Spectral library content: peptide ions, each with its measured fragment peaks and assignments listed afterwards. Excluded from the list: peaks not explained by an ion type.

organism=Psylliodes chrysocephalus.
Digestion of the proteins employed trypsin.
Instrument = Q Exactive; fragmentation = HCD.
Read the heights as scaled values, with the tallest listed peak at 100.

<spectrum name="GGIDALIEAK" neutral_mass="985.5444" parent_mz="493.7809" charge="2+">
<mz>84.04 84.08 86.10 87.06 102.06 115.05 129.10 130.09 143.12 147.11 157.13 171.11 185.13 187.07 199.18 200.14 201.12 218.15 219.15 227.18 228.13 229.12 243.13 300.15 314.17 329.18 343.16 347.19 357.18 386.20 413.24 414.20 460.28 573.36 644.40 741.41 759.42</mz>
<intensity>3.88 3.80 100.00 1.62 8.19 2.99 8.13 3.60 4.86 11.43 1.35 2.70 1.99 1.92 3.68 6.64 3.74 15.94 1.42 2.47 9.30 7.23 2.18 9.42 2.24 8.07 4.37 9.94 2.10 1.51 3.71 3.02 10.89 10.34 13.01 1.61 28.52</intensity>
<ion>"Imm-E-H2O" "Imm-K-NH3" "Imm-L/I" "a2" "Imm-E" "b2" "y1-H2O" "y1-NH3" "int(GI-CO)" "y1" "int(AL-CO)" "int(GI)" "int(AL)" "int(DA)" "int(LI-CO)" "a3" "y2-NH3" "y2" "y2 13C" "int(LI)" "b3" "int(ID)" "int(IE)" "int(IDA)" "int(IEA)" "y3-H2O" "b4" "y3" "int(GIDA)" "a5" "int(IDAL)" "b5" "y4" "y5" "y6" "y7-H2O" "y7"</ion>
</spectrum>
Confidence: very strong, 99%

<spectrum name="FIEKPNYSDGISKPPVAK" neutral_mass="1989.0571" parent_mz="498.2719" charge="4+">
<mz>147.11 200.14 201.12 218.15 233.17 256.17 261.16 294.18 354.73 375.16 414.27 448.78 462.20 491.60 511.32 534.29 534.63 577.31 615.00 631.34 639.43 688.36 708.44 726.45 727.88 736.89 896.55 962.45 1098.62 1261.66</mz>
<intensity>15.99 4.94 3.20 18.28 100.00 11.56 12.41 4.28 3.73 6.12 4.64 8.43 3.90 4.29 74.01 14.12 15.38 13.24 11.08 5.47 4.31 4.49 10.21 33.64 5.96 78.43 3.65 3.65 3.67 3.36</intensity>
<ion>"y1" "y2-H2O" "y2-NH3" "y2" "a2" "y5++" "b2" "int(PPV)" "y7-H2O++" "int(PNY)" "y4" "y9++" "int(PNYS)" "y14+++" "y5" "y15+++" "y15+++ 13C" "y16+++" "y17+++" "y12++" "y6" "y13++" "y7-H2O" "y7" "y14-H2O++" "y14++" "y9" "b8-NH3" "y11" "y12"</ion>
</spectrum>
Confidence: very strong, 99%

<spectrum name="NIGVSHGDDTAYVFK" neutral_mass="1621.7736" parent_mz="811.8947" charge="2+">
<mz>120.08 129.10 130.09 136.08 147.11 171.11 200.14 207.09 211.11 225.10 228.13 244.13 263.14 268.13 276.17 285.16 294.18 356.23 367.20 381.19 384.22 393.25 453.25 471.26 498.72 525.24 534.24 556.32 576.77 590.30 608.31 615.77 620.29 627.35 669.82 689.32 698.33 728.40 754.88 780.37 803.38 843.42 895.39 958.45 996.44 997.47 1015.47 1049.47 1067.48 1152.53 1213.51 1230.54 1239.56 1301.62 1312.59 1329.60 1338.62 1395.65 1476.68</mz>
<intensity>25.72 33.78 20.14 47.13 38.55 2.38 68.88 2.00 5.82 8.66 75.02 5.66 1.98 6.75 11.48 58.19 100.00 10.46 2.36 2.54 9.68 28.09 2.36 5.86 5.03 5.48 5.36 10.29 22.40 8.24 7.51 5.55 30.92 4.92 9.32 2.92 61.14 15.34 14.82 4.56 33.70 6.31 9.75 5.44 5.14 2.01 39.58 6.69 34.60 28.15 2.85 46.44 53.48 3.08 6.72 33.31 2.60 29.61 5.85</intensity>
<ion>"Imm-F" "y1-H2O" "y1-NH3" "Imm-Y" "y1" "int(IG)" "a2" "int(SH-H2O)" "b2-NH3" "int(SH)" "b2" "int(GVS)" "int(YV)" "b3-NH3" "y2-H2O" "b3" "y2" "a4" "b4-NH3" "int(GVSH)" "b4" "y3" "b5-H2O" "b5" "b10++" "b11-H2O++" "b11++" "y4" "y10++" "b6-H2O" "b6" "b12++" "y11++" "y5" "y12++" "y13-H2O++" "y13++" "y6" "y14++" "b8" "prec-NH3++" "y7" "b9" "y8" "b10" "y9-H2O" "y9" "b11-H2O" "b11" "y10" "b12-NH3" "b12" "y11" "a13" "b13-NH3" "b13" "y12" "y13" "b14"</ion>
</spectrum>
Confidence: very strong, 99%

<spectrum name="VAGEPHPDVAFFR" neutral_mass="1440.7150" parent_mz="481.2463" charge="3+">
<mz>102.06 110.07 120.08 129.07 143.12 159.08 171.11 175.12 187.07 207.12 213.09 227.10 228.13 235.12 258.11 284.12 305.16 322.19 350.14 383.19 393.19 421.18 426.22 469.26 485.75 494.75 540.29 543.28 598.79 627.30 636.31 639.36 662.82 671.83 677.33 754.39 851.44 988.49 1085.54</mz>
<intensity>6.49 6.21 20.23 7.06 99.22 1.99 48.78 16.43 4.74 22.18 3.65 2.49 4.01 63.92 3.99 2.08 1.61 1.85 2.18 1.71 5.93 7.23 4.53 2.13 1.60 11.54 5.92 32.15 5.15 1.72 20.08 18.58 1.96 40.48 27.69 6.20 100.00 5.79 5.69</intensity>
<ion>"Imm-E" "Imm-H" "Imm-F" "int(AG)" "a2" "int(GE-CO)" "b2" "y1" "int(GE)" "int(PH-CO)" "int(PD)" "int(EP)" "b3" "int(PH)" "int(AGE)" "int(GEP)" "y2-NH3" "y2" "int(HPD)" "int(PDVA)" "b8-H2O++" "int(GEPH)" "y7++" "y3" "y8-H2O++" "y8++" "y4" "y9++" "y10-H2O++" "y11-H2O++" "y11++" "y5" "y12-H2O++" "y12++" "int(PDVAFF)" "y6" "y7" "y8" "y9"</ion>
</spectrum>
Confidence: very strong, 99%

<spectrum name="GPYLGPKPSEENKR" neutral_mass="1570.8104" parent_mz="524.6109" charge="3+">
<mz>127.09 136.08 155.08 175.12 226.15 283.18 290.15 300.13 318.15 403.23 417.26 430.21 431.22 494.26 505.60 542.79 546.30 562.79 571.30 627.84 675.34 709.38 859.43</mz>
<intensity>63.62 93.85 76.32 23.28 18.81 19.90 12.87 3.16 45.70 6.27 3.78 6.01 5.92 5.04 17.80 12.40 3.77 4.60 100.00 77.78 3.24 69.58 72.31</intensity>
<ion>"a2" "Imm-Y" "b2" "y1" "int(PK)" "int(GPK)" "a3" "b3-H2O" "b3" "a4" "y3" "y7++" "b4" "y8++" "y13+++" "y9++" "y4" "y10-NH3++" "y10++" "y11++" "y5" "y12++" "y7"</ion>
</spectrum>
Confidence: very strong, 99%